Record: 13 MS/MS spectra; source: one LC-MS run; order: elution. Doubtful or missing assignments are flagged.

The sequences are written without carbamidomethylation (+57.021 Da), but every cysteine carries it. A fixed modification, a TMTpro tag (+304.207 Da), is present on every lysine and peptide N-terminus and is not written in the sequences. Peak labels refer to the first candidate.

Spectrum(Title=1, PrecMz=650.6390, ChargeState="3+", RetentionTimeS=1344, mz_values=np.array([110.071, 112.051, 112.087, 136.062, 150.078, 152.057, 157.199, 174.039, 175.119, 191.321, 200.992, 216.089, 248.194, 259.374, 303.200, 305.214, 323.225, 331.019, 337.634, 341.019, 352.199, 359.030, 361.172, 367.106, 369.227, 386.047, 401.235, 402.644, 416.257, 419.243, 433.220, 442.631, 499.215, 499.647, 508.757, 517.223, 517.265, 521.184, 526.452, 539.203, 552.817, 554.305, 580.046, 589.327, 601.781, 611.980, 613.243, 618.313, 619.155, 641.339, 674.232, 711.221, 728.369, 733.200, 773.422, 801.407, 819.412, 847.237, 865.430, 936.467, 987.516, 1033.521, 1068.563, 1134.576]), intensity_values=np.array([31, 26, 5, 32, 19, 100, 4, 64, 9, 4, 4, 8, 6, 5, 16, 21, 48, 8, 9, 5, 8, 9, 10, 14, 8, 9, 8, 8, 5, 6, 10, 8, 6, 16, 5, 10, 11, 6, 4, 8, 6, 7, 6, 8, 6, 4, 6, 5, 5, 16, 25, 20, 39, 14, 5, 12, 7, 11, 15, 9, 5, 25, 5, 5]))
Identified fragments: 110.071: imm(H) | 112.087: imm(R-NH3) | 175.119: y1 | 305.214: tag ion | 352.199: y3-NH3 | 369.227: y3 | 433.220: y8²⁺ | 508.757: y10-NH3²⁺ | 517.265: y10²⁺ | 554.305: y5 | 589.327: b3-H3PO4 | 641.339: y6 | 728.369: y7 | 819.412: b5-H3PO4 | 865.430: y8 | 936.467: y9 | 987.516: b7-H3PO4 | 1033.521: y10 | 1134.576: y11
Candidate peptides:
  SS[Phospho]QETPAHSSGQPPR, probability 0.40
  S[Phospho]SQETPAHSSGQPPR, probability 0.35
  SSQET[Phospho]PAHSSGQPPR, probability 0.20
The fragments leave the site open.

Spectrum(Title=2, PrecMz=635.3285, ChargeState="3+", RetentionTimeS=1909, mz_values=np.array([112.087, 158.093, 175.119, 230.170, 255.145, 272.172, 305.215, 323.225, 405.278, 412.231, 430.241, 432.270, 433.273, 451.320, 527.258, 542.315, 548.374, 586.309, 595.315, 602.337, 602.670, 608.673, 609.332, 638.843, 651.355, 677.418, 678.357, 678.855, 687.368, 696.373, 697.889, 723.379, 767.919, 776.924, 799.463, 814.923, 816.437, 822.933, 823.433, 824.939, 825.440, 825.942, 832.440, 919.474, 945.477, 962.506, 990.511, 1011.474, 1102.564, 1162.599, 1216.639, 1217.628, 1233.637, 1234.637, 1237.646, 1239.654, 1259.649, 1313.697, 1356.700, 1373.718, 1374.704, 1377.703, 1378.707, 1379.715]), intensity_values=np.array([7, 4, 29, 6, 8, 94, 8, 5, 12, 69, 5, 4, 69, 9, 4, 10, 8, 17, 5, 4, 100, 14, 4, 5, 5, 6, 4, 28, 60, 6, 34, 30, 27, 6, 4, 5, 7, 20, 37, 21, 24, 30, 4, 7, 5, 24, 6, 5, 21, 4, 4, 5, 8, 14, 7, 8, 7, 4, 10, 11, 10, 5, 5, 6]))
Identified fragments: 112.087: imm(R-NH3) | 158.093: y1-NH3 | 175.119: y1 | 255.145: y2-NH3 | 272.172: y2 | 305.215: tag ion | 405.278: a1 | 412.231: y4-H3PO4 | 433.273: b1 | 527.258: y5-H3PO4 | 542.315: b8²⁺ | 602.670: prec-H3PO4³⁺ | 638.843: y13-H3PO4²⁺ | 687.368: y14-H3PO4²⁺ | 697.889: b11²⁺ | 723.379: y7-H3PO4 | 767.919: b13-H3PO4²⁺ | 799.463: b5 | 1373.718: y14-H3PO4
Candidate peptides:
  QPPTAAGRPVDAS[Phospho]PR, probability 0.99
Mods: phosphorylation on S13
Bond coverage: 6 of 14
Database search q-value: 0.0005
Order taken from the database: P2-A5, A6-R8, P9-D11, A12-S13

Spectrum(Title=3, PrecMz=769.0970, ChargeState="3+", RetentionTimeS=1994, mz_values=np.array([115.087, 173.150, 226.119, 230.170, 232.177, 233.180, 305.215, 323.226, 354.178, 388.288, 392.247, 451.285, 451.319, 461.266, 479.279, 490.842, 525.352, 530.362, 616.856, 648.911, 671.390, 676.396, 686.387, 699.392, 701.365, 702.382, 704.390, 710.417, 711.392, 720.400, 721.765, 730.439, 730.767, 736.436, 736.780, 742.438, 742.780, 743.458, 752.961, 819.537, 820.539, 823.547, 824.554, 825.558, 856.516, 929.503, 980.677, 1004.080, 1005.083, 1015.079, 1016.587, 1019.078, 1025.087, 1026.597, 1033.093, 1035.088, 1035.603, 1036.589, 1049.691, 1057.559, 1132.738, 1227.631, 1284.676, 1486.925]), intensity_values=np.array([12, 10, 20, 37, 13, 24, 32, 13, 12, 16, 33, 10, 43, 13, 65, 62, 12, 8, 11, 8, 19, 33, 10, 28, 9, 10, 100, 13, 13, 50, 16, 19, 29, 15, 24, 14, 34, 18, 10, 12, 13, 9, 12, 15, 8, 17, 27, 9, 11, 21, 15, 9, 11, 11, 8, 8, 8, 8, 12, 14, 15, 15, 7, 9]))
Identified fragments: 305.215: tag ion | 354.178: internal-QPQ | 392.247: b1 | 451.285: a2 | 451.319: y1 | 461.266: b2-H2O | 479.279: b2 | 490.842: y3²⁺ | 525.352: y4-H3PO4²⁺ | 676.396: a4 | 704.390: b4 | 736.436: prec-H3PO4³⁺ | 929.503: b6 | 980.677: y3 | 1049.691: y4-H3PO4 | 1057.559: b7 | 1227.631: b9-H3PO4
Candidate peptides:
  SSPQPQQTS[Phospho]PKK, probability 0.99
Mods: phosphorylation on S9
Bond coverage: 7 of 11
Order taken from the database: P3-Q4, P5-Q6, T8-S9, P10-K11

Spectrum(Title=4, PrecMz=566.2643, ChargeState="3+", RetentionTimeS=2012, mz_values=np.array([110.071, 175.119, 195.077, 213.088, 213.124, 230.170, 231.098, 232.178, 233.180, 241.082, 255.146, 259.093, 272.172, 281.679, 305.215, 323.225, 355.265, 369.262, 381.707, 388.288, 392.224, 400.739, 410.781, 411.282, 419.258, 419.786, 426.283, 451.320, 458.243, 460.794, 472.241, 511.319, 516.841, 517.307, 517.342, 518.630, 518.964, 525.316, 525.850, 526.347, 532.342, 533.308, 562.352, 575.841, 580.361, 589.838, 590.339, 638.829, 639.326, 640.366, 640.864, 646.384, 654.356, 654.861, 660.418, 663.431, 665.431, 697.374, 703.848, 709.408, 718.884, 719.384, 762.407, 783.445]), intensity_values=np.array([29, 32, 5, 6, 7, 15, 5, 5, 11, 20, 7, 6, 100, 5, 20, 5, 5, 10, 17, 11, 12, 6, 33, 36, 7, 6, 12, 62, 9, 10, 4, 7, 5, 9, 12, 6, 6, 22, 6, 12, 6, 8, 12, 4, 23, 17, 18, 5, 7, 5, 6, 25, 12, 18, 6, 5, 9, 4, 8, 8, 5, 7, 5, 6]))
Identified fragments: 110.071: imm(H) | 175.119: y1 | 255.146: y2-NH3 | 272.172: y2 | 305.215: tag ion | 392.224: b4²⁺ | 419.258: b1 | 472.241: b5²⁺ | 532.342: b2 | 646.384: b3 | 783.445: b4
Candidate peptides:
  NLNHCIS[Phospho]SDPR, probability 0.50
  NLNHCISS[Phospho]DPR, probability 0.45
The fragments leave the site open.

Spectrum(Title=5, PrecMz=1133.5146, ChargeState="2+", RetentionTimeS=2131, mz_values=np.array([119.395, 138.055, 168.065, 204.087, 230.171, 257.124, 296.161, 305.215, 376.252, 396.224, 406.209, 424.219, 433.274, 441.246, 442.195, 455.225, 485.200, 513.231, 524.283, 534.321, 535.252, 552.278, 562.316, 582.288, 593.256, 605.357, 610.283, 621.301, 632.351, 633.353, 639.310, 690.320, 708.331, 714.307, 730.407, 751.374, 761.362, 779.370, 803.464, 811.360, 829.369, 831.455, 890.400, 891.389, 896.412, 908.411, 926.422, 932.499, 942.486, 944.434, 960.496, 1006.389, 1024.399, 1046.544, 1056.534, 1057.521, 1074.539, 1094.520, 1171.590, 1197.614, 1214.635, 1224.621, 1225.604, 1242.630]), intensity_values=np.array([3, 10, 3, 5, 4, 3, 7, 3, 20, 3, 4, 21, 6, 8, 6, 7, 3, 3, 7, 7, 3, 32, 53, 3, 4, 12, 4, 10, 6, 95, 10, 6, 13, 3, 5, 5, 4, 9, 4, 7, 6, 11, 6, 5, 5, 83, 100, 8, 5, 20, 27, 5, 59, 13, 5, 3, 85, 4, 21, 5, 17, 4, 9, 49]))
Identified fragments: 257.124: internal-QQ | 296.161: internal-PPT | 305.215: tag ion | 376.252: b1 | 424.219: internal-PPTQ | 433.274: b2 | 442.195: internal-PTEN | 455.225: internal-PTQQ | 534.321: a3 | 552.278: internal-PPTQQ | 562.316: b3 | 605.357: a4 | 610.283: internal-PTENPA | 633.353: b4 | 730.407: b5 | 803.464: a6 | 829.369: y8-H3PO4 | 831.455: b6 | 926.422: y9-H3PO4 | 932.499: a7 | 942.486: b7-H2O | 960.496: b7 | 1006.389: y9-H2O | 1024.399: y9 | 1046.544: a8 | 1056.534: b8-H2O | 1057.521: b8-NH3 | 1074.539: b8 | 1094.520: y11-H3PO4 | 1171.590: b9 | 1214.635: a10 | 1224.621: b10-H2O | 1225.604: b10-NH3 | 1242.630: b10
Candidate peptides:
  AGEAPTENPAPPTQQS[Phospho]SAE, probability 0.50
  AGEAPTENPAPPTQQSS[Phospho]AE, probability 0.35
  AGEAPTENPAPPT[Phospho]QQSSAE, probability 0.10
The fragments leave the site open.

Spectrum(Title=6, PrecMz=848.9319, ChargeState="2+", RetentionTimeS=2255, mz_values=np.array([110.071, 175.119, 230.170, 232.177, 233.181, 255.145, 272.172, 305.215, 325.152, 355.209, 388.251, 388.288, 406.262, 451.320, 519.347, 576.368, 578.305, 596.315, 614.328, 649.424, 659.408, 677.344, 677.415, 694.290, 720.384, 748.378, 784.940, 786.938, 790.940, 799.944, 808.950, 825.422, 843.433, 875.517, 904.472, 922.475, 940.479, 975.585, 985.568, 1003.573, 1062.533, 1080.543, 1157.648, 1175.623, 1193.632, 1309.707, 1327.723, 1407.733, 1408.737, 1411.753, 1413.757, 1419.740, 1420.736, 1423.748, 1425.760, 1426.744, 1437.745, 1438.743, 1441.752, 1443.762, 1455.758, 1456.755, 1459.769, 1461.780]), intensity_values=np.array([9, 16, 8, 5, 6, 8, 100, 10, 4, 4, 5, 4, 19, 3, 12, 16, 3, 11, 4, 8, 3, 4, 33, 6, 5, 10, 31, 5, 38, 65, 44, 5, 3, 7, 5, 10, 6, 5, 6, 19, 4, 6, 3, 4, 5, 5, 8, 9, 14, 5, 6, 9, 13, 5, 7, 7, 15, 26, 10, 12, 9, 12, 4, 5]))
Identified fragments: 175.119: y1 | 255.145: y2-NH3 | 272.172: y2 | 305.215: tag ion | 355.209: y3-H3PO4 | 406.262: b1 | 519.347: b2 | 576.368: b3 | 596.315: y6-H3PO4 | 649.424: a4 | 659.408: b4-H2O | 677.415: b4 | 694.290: y6 | 799.944: prec-H3PO4²⁺ | 825.422: y8-H3PO4 | 875.517: b6 | 922.475: y9-H3PO4 | 975.585: a7 | 985.568: b7-H2O | 1003.573: b7 | 1080.543: y11-H3PO4 | 1157.648: b9 | 1193.632: y12-H3PO4 | 1327.723: b11-H3PO4
Candidate peptides:
  TLGTPTQPGST[Phospho]PR, probability 0.95
Mods: phosphorylation on T11
Bond coverage: 9 of 12
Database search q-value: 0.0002
Order taken from the database: P5-T6, P8-G9, S10-T11

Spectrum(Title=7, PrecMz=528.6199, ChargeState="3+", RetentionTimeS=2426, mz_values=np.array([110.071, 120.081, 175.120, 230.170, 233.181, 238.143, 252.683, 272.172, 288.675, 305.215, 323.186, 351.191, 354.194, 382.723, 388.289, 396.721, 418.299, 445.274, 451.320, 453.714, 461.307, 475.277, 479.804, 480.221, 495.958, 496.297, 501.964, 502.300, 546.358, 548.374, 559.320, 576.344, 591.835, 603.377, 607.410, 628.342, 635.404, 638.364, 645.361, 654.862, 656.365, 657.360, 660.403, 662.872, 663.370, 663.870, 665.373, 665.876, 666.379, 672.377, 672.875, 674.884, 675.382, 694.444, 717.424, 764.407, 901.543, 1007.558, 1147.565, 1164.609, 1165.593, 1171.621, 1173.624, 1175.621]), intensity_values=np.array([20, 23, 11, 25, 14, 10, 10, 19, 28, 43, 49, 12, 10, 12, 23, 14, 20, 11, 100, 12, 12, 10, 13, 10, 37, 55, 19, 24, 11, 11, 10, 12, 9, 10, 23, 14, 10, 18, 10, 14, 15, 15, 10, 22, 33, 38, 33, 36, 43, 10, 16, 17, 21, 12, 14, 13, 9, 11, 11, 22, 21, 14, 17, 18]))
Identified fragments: 120.081: imm(F) | 288.675: b2²⁺ | 305.215: tag ion | 323.186: b3-H3PO4²⁺ | 396.721: b4-H3PO4²⁺ | 451.320: y1 | 480.221: b5-H2O²⁺ | 495.958: prec-H3PO4³⁺ | 496.297: prec-H3PO4³⁺ iso1 | 559.320: b2-NH3 | 576.344: b2 | 607.410: y3 | 645.361: b3-H3PO4 | 694.444: y4
Candidate peptides:
  RDS[Phospho]FSGVK, probability 0.99
Mods: phosphorylation on S3
Bond coverage: 4 of 7
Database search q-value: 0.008
Order taken from the database: R1-D2, S3-F4, G6-V7

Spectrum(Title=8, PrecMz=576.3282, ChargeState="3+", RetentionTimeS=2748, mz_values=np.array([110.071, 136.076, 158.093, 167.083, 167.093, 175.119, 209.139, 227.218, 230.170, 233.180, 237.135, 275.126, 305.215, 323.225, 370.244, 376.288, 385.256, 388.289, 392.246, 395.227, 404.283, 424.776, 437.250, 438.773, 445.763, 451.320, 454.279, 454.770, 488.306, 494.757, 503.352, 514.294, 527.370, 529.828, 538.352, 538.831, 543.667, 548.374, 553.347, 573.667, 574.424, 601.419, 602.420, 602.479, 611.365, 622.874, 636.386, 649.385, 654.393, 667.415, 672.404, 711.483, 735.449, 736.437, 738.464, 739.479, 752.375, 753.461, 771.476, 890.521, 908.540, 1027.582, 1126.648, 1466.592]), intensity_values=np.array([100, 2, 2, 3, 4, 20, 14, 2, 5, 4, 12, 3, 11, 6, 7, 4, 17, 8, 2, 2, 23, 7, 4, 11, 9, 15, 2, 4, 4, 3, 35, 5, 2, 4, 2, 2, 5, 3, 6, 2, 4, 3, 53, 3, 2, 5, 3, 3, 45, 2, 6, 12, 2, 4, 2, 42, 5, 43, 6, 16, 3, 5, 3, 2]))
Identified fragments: 110.071: imm(H) | 158.093: y1-NH3 | 175.119: y1 | 209.139: internal-VH-CO | 237.135: internal-VH | 275.126: internal-HH | 305.215: tag ion | 370.244: b4²⁺ | 376.288: a1 | 385.256: y3 | 404.283: b1 | 437.250: internal-HVTV | 438.773: b5²⁺ | 445.763: y8-H3PO4²⁺ | 454.279: y4-H3PO4 | 488.306: b6²⁺ | 494.757: y8²⁺ | 503.352: b2 | 514.294: y9-H3PO4²⁺ | 529.828: b7-H2O²⁺ | 538.831: b7²⁺ | 543.667: prec-H3PO4³⁺ | 553.347: y5-H3PO4 | 574.424: a3 | 602.420: b3 | 622.874: b9-H3PO4²⁺ | 654.393: y6-H3PO4 | 711.483: a4 | 739.479: b4 | 752.375: y6 | 753.461: y7-H3PO4 | 890.521: y8-H3PO4 | 1027.582: y9-H3PO4 | 1126.648: y10-H3PO4
Candidate peptides:
  VVVHHVTVS[Phospho]PLR, probability 0.98
Mods: phosphorylation on S9
Bond coverage: 9 of 11
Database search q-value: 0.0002
Order taken from the database: V8-S9, P10-L11

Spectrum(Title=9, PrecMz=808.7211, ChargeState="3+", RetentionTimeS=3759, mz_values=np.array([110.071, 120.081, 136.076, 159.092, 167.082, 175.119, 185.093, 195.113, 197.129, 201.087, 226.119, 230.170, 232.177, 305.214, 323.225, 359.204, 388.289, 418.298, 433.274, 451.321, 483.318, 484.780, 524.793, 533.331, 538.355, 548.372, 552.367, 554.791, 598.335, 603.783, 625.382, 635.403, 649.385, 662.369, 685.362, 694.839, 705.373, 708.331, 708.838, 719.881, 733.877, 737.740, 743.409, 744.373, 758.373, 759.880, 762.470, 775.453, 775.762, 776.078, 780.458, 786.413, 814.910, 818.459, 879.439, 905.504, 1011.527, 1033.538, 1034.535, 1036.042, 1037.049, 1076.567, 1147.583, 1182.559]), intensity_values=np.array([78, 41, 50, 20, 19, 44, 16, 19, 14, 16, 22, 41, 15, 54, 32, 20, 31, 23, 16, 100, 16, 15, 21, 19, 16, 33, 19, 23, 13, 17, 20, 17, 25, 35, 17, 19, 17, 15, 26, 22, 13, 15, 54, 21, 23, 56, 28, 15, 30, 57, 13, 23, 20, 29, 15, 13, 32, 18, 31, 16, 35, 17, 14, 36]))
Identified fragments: 110.071: imm(H) | 305.214: tag ion | 451.321: y1 | 533.331: b2 | 649.385: y3-H3PO4 | 662.369: b3 | 733.877: b10-H3PO4²⁺ | 762.470: y4-H3PO4 | 775.453: b4 | 1033.538: b6 | 1147.583: b7
Candidate peptides:
  VEELEENIS[Phospho]HLS[Phospho]EK, probability 0.90
Mods: phosphorylation on S9 and phosphorylation on S12
Bond coverage: 6 of 13
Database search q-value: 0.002
Order taken from the database: V1-E2, I8-E13

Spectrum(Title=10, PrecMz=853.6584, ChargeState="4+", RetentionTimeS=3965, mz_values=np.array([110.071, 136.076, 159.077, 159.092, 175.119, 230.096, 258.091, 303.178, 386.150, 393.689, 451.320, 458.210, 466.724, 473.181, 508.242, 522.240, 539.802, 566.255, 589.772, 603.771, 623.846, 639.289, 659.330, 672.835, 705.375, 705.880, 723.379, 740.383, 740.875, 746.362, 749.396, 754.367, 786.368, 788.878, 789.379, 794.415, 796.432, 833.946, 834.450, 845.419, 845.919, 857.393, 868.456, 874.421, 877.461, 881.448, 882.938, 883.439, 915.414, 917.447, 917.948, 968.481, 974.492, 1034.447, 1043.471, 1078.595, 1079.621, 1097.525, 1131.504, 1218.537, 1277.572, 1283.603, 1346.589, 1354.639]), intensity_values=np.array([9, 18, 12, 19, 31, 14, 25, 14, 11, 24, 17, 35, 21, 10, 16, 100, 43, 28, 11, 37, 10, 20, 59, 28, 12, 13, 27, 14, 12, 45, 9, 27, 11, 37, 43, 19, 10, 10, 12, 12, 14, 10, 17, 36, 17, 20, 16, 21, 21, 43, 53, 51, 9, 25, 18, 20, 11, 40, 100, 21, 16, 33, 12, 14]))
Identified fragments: 136.076: imm(Y) | 159.077: internal-TG | 175.119: y1 | 230.096: internal-PC-CO | 258.091: internal-PC | 303.178: y2 | 386.150: internal-PCQ | 473.181: internal-SPCQ | 539.802: b8-H3PO4²⁺ | 566.255: y9²⁺ | 623.846: b10-H3PO4²⁺ | 659.330: y5 | 672.835: b10²⁺ | 705.375: b11-H3PO4²⁺ | 705.880: b11-H3PO4²⁺ iso1 | 740.383: b5 | 746.362: y6 | 754.367: b11²⁺ | 788.878: b12-H2O²⁺ | 789.379: b12-H2O²⁺ iso1 | 833.946: b14-H3PO4²⁺ | 834.450: b14-H3PO4²⁺ iso1 | 845.419: b13-H2O²⁺ | 845.919: b13-NH3²⁺ | 857.393: y7-NH3 | 874.421: y7 | 877.461: b15-H3PO4²⁺ | 882.938: b14²⁺ | 883.439: b14²⁺ iso1 | 917.447: b15-H2O²⁺ | 917.948: b15-H2O²⁺ iso1 | 1034.447: y8 | 1078.595: b8-H3PO4 | 1131.504: y9 | 1218.537: y10 | 1346.589: y12
Candidate peptides:
  GSFSGRLS[Phospho]PAYSLGSLTGASPCQSPCVQR, probability 0.80
  GS[Phospho]FSGRLSPAYSLGSLTGASPCQSPCVQR, probability 0.10
  GSFS[Phospho]GRLSPAYSLGSLTGASPCQSPCVQR, probability 0.05
The fragments leave the site open.

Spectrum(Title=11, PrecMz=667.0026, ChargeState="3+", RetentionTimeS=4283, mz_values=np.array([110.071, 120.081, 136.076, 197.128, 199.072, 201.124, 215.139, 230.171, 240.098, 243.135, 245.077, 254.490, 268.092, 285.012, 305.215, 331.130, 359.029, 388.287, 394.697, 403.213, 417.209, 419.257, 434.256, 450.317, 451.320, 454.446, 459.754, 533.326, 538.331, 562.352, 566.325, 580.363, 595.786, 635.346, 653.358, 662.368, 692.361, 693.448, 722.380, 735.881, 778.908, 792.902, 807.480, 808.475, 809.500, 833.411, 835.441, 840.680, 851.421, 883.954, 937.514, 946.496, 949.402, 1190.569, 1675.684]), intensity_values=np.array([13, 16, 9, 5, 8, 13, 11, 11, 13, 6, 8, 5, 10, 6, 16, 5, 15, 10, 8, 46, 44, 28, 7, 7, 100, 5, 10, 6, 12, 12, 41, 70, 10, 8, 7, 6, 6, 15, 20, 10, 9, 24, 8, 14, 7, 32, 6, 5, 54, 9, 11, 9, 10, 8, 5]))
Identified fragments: 120.081: imm(F) | 215.139: internal-EI-CO | 243.135: internal-EI | 245.077: internal-ED | 305.215: tag ion | 419.257: b1 | 451.320: y1 | 538.331: a2 | 562.352: y2-H2O | 566.325: b2 | 580.363: y2 | 635.346: b3-H2O | 653.358: b3 | 693.448: y3 | 722.380: b4-H3PO4 | 808.475: y4 | 851.421: b5-H3PO4 | 937.514: y5 | 949.402: b5
Candidate peptides:
  NFSS[Phospho]EIEDLEK, probability 0.95
Mods: phosphorylation on S4
Bond coverage: 9 of 10
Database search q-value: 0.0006
Order taken from the database: S4-E5

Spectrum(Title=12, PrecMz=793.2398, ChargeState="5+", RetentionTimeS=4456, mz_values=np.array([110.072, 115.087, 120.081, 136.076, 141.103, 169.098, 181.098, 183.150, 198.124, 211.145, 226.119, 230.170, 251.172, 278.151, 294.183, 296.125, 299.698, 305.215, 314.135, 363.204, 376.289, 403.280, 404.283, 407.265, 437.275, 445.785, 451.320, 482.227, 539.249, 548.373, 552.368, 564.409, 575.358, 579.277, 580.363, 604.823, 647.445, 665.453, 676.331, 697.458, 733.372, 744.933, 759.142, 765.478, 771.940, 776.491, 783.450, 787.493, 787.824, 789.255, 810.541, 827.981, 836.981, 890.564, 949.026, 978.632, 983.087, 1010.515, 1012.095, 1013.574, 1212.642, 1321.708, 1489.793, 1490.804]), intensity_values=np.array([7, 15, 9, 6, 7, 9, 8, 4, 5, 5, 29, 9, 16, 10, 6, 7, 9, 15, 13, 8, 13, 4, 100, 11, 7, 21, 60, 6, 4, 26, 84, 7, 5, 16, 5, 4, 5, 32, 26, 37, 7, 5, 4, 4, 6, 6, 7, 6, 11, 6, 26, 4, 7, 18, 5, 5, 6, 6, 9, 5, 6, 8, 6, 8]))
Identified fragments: 110.072: imm(H) | 141.103: internal-PA-CO | 169.098: internal-PA | 183.150: internal-LP-CO | 198.124: internal-PQ-CO | 211.145: internal-LP | 226.119: internal-PQ | 294.183: internal-PPV | 296.125: internal-PTD-H2O | 305.215: tag ion | 314.135: internal-PTD | 363.204: internal-PPPA | 376.289: a1 | 404.283: b1 | 407.265: internal-PPVL | 437.275: y5-NH3²⁺ | 445.785: y5²⁺ | 451.320: y1 | 482.227: internal-PAPTD | 539.249: internal-PTDPQ | 552.368: y2 | 575.358: internal-PPVLPA | 579.277: internal-PPAPTD | 647.445: y3-H2O | 665.453: y3 | 697.458: b4 | 776.491: y4-NH3 | 783.450: y12²⁺ | 810.541: b5 | 890.564: y5 | 978.632: b7
Candidate peptides:
  VPPVLPAPLTPHGTS[Phospho]PVGPPTPPPAPTDPQLTK, probability 0.30
  VPPVLPAPLTPHGTSPVGPPT[Phospho]PPPAPTDPQLTK, probability 0.25
  VPPVLPAPLT[Phospho]PHGTSPVGPPTPPPAPTDPQLTK, probability 0.20
The fragments leave the site open.

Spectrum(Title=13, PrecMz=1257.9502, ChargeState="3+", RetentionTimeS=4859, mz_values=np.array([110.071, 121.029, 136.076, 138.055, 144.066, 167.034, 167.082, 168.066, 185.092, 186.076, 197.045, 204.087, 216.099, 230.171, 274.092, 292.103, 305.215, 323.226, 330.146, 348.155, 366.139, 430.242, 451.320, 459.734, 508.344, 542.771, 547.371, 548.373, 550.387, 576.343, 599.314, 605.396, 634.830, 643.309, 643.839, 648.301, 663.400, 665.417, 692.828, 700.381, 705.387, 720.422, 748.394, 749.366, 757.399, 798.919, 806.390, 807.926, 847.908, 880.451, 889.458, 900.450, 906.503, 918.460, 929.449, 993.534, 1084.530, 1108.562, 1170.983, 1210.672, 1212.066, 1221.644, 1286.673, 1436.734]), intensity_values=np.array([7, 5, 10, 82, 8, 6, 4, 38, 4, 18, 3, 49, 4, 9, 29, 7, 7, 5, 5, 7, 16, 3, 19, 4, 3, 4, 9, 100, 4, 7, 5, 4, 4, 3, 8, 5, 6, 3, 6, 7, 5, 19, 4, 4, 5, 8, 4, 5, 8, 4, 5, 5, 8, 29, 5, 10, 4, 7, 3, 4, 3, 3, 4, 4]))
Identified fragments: 136.076: imm(Y) | 167.082: internal-PS-H2O | 185.092: internal-PS | 216.099: internal-NT | 305.215: tag ion | 330.146: internal-YPS-H2O | 348.155: internal-YPS | 451.320: y1 | 459.734: b6-H3PO4²⁺ | 548.373: y2 | 576.343: b2 | 643.839: b10-H3PO4²⁺ | 648.301: b9-H2O²⁺ | 663.400: y3 | 692.828: b10²⁺ | 700.381: b11-H3PO4²⁺ | 705.387: b3 | 720.422: y4 | 749.366: b11²⁺ | 757.399: b12-H3PO4²⁺ | 806.390: b12²⁺ | 807.926: b13-H3PO4²⁺ | 847.908: b13-H2O²⁺ | 906.503: y5 | 918.460: b6-H3PO4 | 993.534: y6 | 1108.562: y7 | 1221.644: y8 | 1286.673: y20²⁺ | 1436.734: y10
Candidate peptides:
  RDEGSS[Phospho]PSLALNTYPSYLSQLDSWGDPK, probability 0.75
  RDEGS[Phospho]SPSLALNTYPSYLSQLDSWGDPK, probability 0.20
The fragments leave the site open.

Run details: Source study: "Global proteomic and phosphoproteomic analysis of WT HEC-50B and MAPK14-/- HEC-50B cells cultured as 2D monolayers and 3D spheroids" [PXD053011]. The biological material was derived from Homo sapiens. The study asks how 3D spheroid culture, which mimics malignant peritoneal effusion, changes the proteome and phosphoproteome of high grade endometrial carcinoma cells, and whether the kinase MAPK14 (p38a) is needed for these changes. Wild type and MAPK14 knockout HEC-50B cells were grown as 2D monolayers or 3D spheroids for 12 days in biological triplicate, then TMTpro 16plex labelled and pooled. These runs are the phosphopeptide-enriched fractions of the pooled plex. Sample details: strain: HEC-50B; material: cells; time: 12 days culture; extract: phosphopeptides (Fe-NTA enrichment); mixed conditions: wild type and MAPK14 knockout, 2D monolayer and 3D spheroid; fraction: 3. The enzyme used for digestion was trypsin. Instrument: Orbitrap Exploris 480; fragmentation: HCD.